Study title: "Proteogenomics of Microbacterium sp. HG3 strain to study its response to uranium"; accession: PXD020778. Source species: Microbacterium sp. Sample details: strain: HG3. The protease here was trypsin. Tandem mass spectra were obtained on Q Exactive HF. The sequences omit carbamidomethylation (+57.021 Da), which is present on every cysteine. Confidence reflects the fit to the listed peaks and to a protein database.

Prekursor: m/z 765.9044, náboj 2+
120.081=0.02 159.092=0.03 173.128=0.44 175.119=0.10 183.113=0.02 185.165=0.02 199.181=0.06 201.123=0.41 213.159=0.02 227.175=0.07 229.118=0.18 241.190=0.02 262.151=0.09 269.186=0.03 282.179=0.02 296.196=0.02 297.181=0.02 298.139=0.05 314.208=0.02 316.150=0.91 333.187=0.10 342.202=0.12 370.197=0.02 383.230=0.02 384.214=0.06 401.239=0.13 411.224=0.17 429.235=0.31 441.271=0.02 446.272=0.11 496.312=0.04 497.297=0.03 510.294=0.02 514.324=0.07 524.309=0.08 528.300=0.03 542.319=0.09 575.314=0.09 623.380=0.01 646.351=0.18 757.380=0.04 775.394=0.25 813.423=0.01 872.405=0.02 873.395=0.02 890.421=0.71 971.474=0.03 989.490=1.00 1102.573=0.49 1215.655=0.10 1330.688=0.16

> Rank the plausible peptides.
* SLDLLVDEAELASR	almost certain, 99%

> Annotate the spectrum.
173.128 (a2), 175.119 (y1), 183.113 (b2-H2O), 185.165 (internal-LV-CO), 199.181 (internal-LL-CO), 201.123 (b2), 213.159 (internal-LV), 227.175 (internal-LL), 229.118 (internal-LD), 262.151 (y2), 298.139 (b3-H2O), 316.150 (b3), 333.187 (y3), 342.202 (internal-LDL), 401.239 (a4), 411.224 (b4-H2O), 429.235 (b4), 441.271 (internal-DLLV), 446.272 (y4), 514.324 (a5), 524.309 (b5-H2O), 542.319 (b5), 575.314 (y5), 623.380 (b6-H2O), 646.351 (y6), 775.394 (y7), 872.405 (y8-H2O), 873.395 (y8-NH3), 890.421 (y8), 971.474 (y9-H2O), 989.490 (y9), 1102.573 (y10), 1215.655 (y11), 1330.688 (y12)